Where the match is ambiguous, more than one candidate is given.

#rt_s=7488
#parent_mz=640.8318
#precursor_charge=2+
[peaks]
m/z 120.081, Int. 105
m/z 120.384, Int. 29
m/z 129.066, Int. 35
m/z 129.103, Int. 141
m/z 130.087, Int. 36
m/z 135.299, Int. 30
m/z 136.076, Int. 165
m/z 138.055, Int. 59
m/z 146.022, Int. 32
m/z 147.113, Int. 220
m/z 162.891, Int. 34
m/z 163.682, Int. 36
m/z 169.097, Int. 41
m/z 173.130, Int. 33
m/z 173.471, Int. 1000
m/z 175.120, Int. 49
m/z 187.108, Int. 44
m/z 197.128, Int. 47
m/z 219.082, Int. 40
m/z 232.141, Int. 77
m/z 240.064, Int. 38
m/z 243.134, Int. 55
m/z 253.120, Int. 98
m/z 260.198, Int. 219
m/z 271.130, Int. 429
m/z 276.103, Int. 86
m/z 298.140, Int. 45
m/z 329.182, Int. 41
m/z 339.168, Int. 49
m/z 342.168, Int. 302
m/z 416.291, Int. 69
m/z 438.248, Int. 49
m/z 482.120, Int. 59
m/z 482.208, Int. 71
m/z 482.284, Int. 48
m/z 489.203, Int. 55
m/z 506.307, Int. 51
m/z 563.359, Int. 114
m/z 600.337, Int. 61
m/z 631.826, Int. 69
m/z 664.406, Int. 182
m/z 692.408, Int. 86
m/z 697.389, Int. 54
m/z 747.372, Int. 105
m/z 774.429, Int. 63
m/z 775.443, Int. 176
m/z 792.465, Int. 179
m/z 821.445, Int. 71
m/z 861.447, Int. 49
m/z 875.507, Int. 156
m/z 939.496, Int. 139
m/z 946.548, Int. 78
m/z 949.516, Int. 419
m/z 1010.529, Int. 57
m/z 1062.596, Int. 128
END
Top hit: (+27.99)-ELAM(+15.99)QTFGVLK
Confidence: highly likely, 85%
Alternatives: none close
Mods: formylation on the N-terminus and oxidation on M4 | Elemental formula: C57H93N13O18S | Calculated mass: 1279.6482 Da | Precursor mass error: +0.6 ppm | Share of listed intensity explained: 46% | Bond coverage: 8 of 10 | Residues whose order the peaks leave open: E1-L2, G8-V9
Ion assignments: immonium F 120.081, y1-18 129.103, y1-17 130.087, y1 147.113, internal AM(+15.99) 219.082, a2 243.134, b2-18 253.120, y2 260.198, b2 271.130, internal M(+15.99)Q 276.103, b3 342.168, y4 416.291, b4 489.203, y5 563.359, parent-18(2+) 631.826, y6 664.406, y7-17 775.443, y7 792.465, y8-64 875.507, y8 939.496

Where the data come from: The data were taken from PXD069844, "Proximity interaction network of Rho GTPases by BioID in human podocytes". The sample comes from Homo sapiens. Recorded for this sample: material: immortalized podocytes, streptavidin pulldown; treatment: BioID bait Cdc42; genotype: wild type. Digest: trypsin. Spectrometer: Orbitrap Fusion.